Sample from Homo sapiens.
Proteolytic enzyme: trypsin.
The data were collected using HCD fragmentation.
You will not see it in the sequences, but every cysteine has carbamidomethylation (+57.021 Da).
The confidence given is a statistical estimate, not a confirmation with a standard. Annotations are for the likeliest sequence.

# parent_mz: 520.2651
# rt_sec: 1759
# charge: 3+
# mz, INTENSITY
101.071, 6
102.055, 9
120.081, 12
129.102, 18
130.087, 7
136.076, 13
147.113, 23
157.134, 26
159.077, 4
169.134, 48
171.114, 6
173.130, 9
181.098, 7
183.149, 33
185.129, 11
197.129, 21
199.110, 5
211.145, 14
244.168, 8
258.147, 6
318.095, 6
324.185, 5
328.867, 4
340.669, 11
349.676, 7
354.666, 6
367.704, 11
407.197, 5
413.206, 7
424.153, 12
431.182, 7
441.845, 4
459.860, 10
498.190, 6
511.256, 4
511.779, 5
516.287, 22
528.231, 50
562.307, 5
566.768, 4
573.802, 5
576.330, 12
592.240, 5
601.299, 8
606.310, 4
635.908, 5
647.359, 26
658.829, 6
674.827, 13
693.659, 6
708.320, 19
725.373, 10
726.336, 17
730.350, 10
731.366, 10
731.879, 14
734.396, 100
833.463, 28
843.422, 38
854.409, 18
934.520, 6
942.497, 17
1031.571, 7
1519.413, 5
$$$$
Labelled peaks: 734.40 is y6; 528.23 is b5; 183.15 is a2; 833.46 is y7; 647.36 is y5; 147.11 is y1; 516.29 is y9 2+; 708.32 is b7-H2O; 129.10 is y1-H2O; 726.34 is b7; 211.15 is b2; 674.83 is y12 2+; 576.33 is y4; 367.70 is y6 2+; 731.37 is y13 2+; 130.09 is y1-NH3; 413.21 is b4; 1031.57 is y9; 181.10 is int PT-H2O; 171.11 is int PT-CO; 934.52 is y8; 318.10 is int SDD; 258.15 is int VSA; 573.80 is y10 2+; 199.11 is int PT; 324.19 is y5 2+; 159.08 is int SA
First choice: PLSDDPTVSASRWK (near certain)
Modifications: none
Molecular formula: C68H107N19O23
Monoisotopic mass: 1557.7787 Da
Precursor mass error: -3.4 ppm
Explained intensity: 54%
Protein match: Proteasome assembly chaperone 2 (PSMG2, Q969U7)
Protein positions: 233-246
Organism: Homo sapiens
Measured neutral mass: 1557.773 Da
Order not fixed by the main ion series: S3-D4, S11-W13